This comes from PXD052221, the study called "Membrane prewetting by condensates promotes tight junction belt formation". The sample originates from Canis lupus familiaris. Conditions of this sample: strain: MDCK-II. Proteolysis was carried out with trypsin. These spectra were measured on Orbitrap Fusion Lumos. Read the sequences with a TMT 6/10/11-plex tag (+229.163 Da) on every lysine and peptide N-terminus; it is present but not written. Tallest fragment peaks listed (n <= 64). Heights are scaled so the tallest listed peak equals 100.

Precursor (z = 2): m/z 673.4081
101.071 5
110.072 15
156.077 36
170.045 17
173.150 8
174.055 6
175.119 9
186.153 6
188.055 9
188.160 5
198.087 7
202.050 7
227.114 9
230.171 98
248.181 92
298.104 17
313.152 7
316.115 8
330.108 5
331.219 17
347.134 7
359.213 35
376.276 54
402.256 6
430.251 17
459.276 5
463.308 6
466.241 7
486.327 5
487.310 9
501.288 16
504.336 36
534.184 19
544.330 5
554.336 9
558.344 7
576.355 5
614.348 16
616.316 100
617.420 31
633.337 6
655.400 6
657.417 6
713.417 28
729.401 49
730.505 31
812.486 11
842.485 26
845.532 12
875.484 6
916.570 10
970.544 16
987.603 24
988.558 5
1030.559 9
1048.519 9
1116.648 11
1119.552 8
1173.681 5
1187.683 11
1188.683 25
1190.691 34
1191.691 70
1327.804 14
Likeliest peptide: EAADIIQK
Estimated confidence: high, 99%
Close rivals: n/a
Chemical formula: C54[13C]8H106N12[15N]2O18
Theoretical neutral mass: 1344.8019 Da
Matched intensity: 49%
Backbone bonds with an ion: 7 of 7
Assignments:
376.276: y1
504.336: y2
617.420: y3
730.505: y4
845.532: y5
916.570: y6
987.603: y7
359.213: b1
430.251: b2
501.288: b3
616.316: b4
729.401: b5
842.485: b6
970.544: b7
486.327: y2-H2O
487.310: y2-NH3
331.219: a1
402.256: a2
101.071: Q immonium
230.171: tag ion